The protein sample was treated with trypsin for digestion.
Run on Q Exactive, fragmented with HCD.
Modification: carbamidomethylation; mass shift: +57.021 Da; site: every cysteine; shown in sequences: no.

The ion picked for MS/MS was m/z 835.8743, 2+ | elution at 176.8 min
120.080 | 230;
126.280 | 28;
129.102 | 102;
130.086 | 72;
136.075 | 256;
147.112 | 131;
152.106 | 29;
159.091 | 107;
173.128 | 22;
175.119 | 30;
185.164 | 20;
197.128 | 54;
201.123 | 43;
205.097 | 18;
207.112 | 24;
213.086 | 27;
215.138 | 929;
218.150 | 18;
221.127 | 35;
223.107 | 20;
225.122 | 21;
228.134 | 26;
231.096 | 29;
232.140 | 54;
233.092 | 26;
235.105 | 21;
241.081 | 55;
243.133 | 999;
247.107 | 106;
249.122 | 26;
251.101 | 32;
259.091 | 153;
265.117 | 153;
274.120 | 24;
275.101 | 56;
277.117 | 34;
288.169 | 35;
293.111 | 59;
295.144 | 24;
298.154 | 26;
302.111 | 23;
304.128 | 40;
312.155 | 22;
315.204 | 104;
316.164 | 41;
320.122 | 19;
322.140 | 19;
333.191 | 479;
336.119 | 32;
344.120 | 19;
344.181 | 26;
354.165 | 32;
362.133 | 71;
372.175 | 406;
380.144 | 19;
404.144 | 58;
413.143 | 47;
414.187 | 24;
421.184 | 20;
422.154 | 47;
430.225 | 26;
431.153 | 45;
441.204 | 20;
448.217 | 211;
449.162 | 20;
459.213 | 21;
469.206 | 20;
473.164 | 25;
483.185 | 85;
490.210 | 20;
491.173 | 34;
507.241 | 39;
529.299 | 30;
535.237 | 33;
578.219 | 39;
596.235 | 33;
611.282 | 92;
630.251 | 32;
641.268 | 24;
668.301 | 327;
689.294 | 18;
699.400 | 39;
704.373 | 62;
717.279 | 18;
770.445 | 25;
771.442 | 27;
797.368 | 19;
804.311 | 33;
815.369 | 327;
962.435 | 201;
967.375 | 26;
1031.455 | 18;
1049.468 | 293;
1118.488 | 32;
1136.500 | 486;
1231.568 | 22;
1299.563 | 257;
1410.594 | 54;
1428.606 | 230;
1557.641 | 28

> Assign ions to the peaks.
mz,ion
243.133,b2
215.138,a2
1136.500,y9
333.191,y2
372.175,b3
815.369,y6
668.301,y5
1049.468,y8
1299.563,y10
136.075,imm(Y)
1428.606,y11
120.080,imm(F)
448.217,y3
962.435,y7
259.091,int(EE)
265.117,int(EY-CO)
147.112,y1
159.091,imm(W)
129.102,y1-H2O
611.282,y4
483.185,int(FGYD)
130.086,y1-NH3
362.133,int(EYS-H2O)
293.111,int(EY)
404.144,int(EEY-H2O)
275.101,int(EY-H2O)
241.081,int(EE-H2O)
1410.594,y11-H2O
422.154,int(EEY)
316.164,y2-NH3
304.128,int(SSF-H2O)
507.241,a4
535.237,b4
354.165,b3-H2O
251.101,int(YS)
336.119,int(GYD)
1118.488,y9-H2O
231.096,int(EE-CO)
1557.641,y12
233.092,int(YS-H2O)
344.181,a3
274.120,int(DW-CO)
295.144,int(FF)
207.112,int(SF-CO)
302.111,int(DW)
225.122,b2-H2O
235.105,int(SF)
223.107,int(YS-CO)
469.206,int(SSFF)
322.140,int(SSF)
380.144,int(EYS)
205.097,int(FG)
1031.455,y8-H2O

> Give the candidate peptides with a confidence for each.
LEEYSSFFGYDWK
P(correct): 0.99

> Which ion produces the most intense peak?
The m/z 243.133 peak is b2, meaning the first 2 residues (LE), charge 1+.

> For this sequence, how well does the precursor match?
We calculate m/z 835.8723, so the error is +2.4 ppm.